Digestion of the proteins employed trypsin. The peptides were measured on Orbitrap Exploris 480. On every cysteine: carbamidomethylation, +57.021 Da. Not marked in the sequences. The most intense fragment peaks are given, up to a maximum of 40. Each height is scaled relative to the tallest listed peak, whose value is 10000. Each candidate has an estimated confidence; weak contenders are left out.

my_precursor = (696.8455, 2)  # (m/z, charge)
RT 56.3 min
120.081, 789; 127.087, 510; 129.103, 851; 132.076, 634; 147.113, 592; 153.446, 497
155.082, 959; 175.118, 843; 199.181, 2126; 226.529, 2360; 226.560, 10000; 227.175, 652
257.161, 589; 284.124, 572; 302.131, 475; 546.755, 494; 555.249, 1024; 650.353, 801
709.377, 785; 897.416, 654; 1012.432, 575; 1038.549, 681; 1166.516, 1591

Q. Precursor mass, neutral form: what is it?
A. 1391.676 Da, i.e. (m/z − 1.00728) × 2.

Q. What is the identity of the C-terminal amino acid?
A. Lysine (K).

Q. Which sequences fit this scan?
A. LIGPDSCDFIQK, 99%

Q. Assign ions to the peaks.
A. 120.081 -> immonium F | 129.103 -> y1-H2O | 147.113 -> y1 | 199.181 -> a2 | 227.175 -> b2 | 257.161 -> y2-H2O | 555.249 -> y9++ | 650.353 -> y5 | 897.416 -> y7 | 1012.432 -> y8 | 1166.516 -> y10

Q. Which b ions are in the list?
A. b2.

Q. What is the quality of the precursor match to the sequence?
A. Theoretical m/z = 696.8450, thus error = +0.7 ppm.

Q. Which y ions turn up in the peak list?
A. y1, y5, y7, y8, y9 and y10.

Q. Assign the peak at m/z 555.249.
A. The m/z 555.249 peak is y9++, meaning the last 9 residues (PDSCDFIQK), charge 2+.